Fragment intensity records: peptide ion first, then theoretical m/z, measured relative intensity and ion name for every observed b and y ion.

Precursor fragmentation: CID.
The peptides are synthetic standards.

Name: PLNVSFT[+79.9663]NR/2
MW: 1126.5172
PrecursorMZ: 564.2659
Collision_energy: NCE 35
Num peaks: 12
211.144 4 b2
289.162 5 y2
325.187 8 b3
424.255 9 b4
470.176 3 y3
511.287 3 b5
515.740 100 y8^2
617.244 2 y4
658.356 1 b6
704.276 13 y5
803.345 4 y6
917.388 9 y7

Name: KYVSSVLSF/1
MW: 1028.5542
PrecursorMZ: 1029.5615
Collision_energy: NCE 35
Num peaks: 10
366.202 1 y3
391.234 8 b3
478.266 6 b4
565.298 10 b5
639.335 2 y6
664.366 59 b6
738.403 3 y7
777.451 100 b7
864.483 85 b8
901.467 3 y8

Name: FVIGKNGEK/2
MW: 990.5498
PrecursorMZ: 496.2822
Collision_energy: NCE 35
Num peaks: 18
147.113 1 y1
247.144 36 b2
276.155 1 y2
316.672 1 y6^2
333.177 8 y3
358.708 1 b7^2
360.228 6 b3
373.214 34 y7^2
417.250 2 b4
422.748 3 y8^2
447.220 3 y4
575.315 4 y5
632.336 42 y6
659.388 6 b6
716.409 2 b7
745.420 100 y7
844.489 3 y8
845.452 6 b8

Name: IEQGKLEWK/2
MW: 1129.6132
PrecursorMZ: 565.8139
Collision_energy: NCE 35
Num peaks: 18
243.134 21 b2
288.163 9 y4^2
333.192 96 y2
371.193 8 b3
428.214 5 b4
444.751 66 y7^2
462.235 7 y3
492.761 3 b8^2
509.272 36 y8^2
556.309 26 b5
575.319 16 y4
669.393 9 b6
703.414 7 y5
760.435 53 y6
798.436 100 b7
888.494 50 y7
984.515 19 b8
1017.536 8 y8

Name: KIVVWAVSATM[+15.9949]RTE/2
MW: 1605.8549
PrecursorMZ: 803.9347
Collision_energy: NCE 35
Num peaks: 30
242.186 2 b2
341.255 11 b3
405.209 7 y3
406.184 2 y7^2
440.323 23 b4
528.316 5 b10^2
552.245 12 y4
584.277 5 y10^2
601.834 4 b11^2
626.402 36 b5
633.811 4 y11^2
653.292 32 y5
679.884 38 b12^2
683.345 5 y12^2
697.440 46 b6
724.329 38 y6
730.408 100 b13^2
739.887 43 y13^2
796.508 45 b7
811.361 41 y7
883.540 29 b8
910.430 59 y8
954.577 23 b9
981.467 75 y9
1055.625 9 b10
1167.546 79 y10
1202.660 11 b11
1266.615 34 y11
1365.683 25 y12
1478.767 9 y13

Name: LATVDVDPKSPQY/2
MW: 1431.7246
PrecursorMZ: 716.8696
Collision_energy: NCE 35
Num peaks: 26
286.176 9 b3
310.140 5 y2
385.245 10 b4
407.193 57 y3
494.225 27 y4
500.271 23 b5
513.777 3 b10^2
524.751 1 y9^2
562.303 4 b11^2
574.285 3 y10^2
599.340 28 b6
622.320 13 y5
624.809 40 y11^2
626.333 94 b12^2
660.328 2 y12^2
719.372 39 y6
811.420 3 b8
834.399 100 y7
933.468 42 y8
939.515 19 b9
1026.547 58 b10
1048.495 77 y9
1123.599 6 b11
1147.563 16 y10
1248.611 7 y11
1251.658 9 b12

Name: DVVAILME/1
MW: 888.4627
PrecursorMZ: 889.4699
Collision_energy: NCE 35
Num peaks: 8
314.171 3 b3
385.208 11 b4
498.292 31 b5
505.269 3 y4
576.306 4 y5
611.376 65 b6
675.375 4 y6
742.417 100 b7

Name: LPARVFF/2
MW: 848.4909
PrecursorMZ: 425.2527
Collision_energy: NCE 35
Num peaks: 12
166.086 7 y1
211.144 4 b2
313.155 4 y2
342.713 10 b6^2
368.711 100 y6^2
412.223 4 y3
438.282 1 b4
537.351 5 b5
568.324 1 y4
639.361 17 y5
684.419 13 b6
736.414 16 y6

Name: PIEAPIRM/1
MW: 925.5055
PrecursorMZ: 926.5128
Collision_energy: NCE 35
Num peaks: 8
411.224 3 b4
508.277 1 b5
516.296 7 y4
587.333 100 y5
621.361 2 b6
716.376 3 y6
777.462 26 b7
829.460 3 y7

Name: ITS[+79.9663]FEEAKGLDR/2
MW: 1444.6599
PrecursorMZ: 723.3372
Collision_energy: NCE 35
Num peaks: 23
215.139 5 b2
290.146 8 y2
382.137 8 b3
394.717 6 y7^2
403.230 6 y3
459.238 2 y8^2
460.251 95 y4
522.226 1 b9^2
532.772 100 y9^2
588.346 25 y5
616.271 81 y10^2
658.248 12 b5
659.383 55 y6
666.795 40 y11^2
787.291 4 b6
788.426 36 y7
858.328 3 b7
917.469 18 y8
986.423 17 b8
1064.537 86 y9
1156.529 12 b10
1231.535 2 y10
1271.556 25 b11